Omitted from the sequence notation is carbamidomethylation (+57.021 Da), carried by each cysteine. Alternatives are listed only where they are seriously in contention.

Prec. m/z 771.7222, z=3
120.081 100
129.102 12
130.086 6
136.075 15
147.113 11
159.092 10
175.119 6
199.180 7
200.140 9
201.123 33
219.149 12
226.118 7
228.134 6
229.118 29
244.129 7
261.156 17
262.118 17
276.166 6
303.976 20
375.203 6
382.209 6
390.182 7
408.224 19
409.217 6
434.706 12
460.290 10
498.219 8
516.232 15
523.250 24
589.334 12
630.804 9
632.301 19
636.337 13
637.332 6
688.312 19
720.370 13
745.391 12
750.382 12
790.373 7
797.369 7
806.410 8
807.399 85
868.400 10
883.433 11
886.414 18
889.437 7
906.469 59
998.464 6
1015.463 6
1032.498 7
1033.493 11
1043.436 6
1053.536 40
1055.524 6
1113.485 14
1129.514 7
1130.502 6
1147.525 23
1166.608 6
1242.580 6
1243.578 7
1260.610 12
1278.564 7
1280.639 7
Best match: VEGTEPTTAFNLFVGNLN[Deamidated]FNK (confidence 99%)
Mods: deamidation on N18
Calculated monoisotopic mass: 2312.1325 Da
Error: +5.3 ppm
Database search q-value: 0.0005
Protein match: Nucleolin (NCL, P19338)
Protein positions: 298-318
Taxon: Homo sapiens
Neutral mass: 2312.145 Da
Stretches of unproven order: V1-E2, G3-E5, P6-A9
Peak assignments: 120.081: imm F | 807.399: y7+ | 906.469: y8+ | 1053.536: y9+ | 201.123: a2+ | 229.118: b2+ | 523.250: y4+ | 1147.525: b11+ | 408.224: y3+ | 632.301: internal-PTTAFN | 886.414: b9+ | 261.156: y2+ | 262.118: internal-FN | 516.232: b5+ | 636.337: y5+ | 129.102: y1-H2O+ | 750.382: y6+ | 1260.610: b12+ | 147.113: y1+ | 1033.493: b10+ | 868.400: b9-H2O+ | 200.140: internal-NL-CO | 498.219: b5-H2O+ | 1129.514: b11-H2O+ | 790.373: y7-NH3+ | 889.437: y8-NH3+ | 244.129: y2-NH3+ | 1243.578: b12-NH3+ | 797.369: b8-H2O+ | 1015.463: b10-H2O+ | 1130.502: b11-NH3+ | 1166.608: y10+ | 228.134: internal-NL | 375.203: internal-FNL | 130.086: y1-NH3+

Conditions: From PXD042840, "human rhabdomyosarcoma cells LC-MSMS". Taxonomy: Homo sapiens. Experimental condition: strain: RD cell line; EV-A71 strain H; material: cells; medium: DMEM with 2% FBS; treatment: EV-A71 infection + vehicle (PBS); dose: MOI 0.01; time: 24 h. Protease for the digest: trypsin. Data were collected with HCD fragmentation on Q Exactive HF.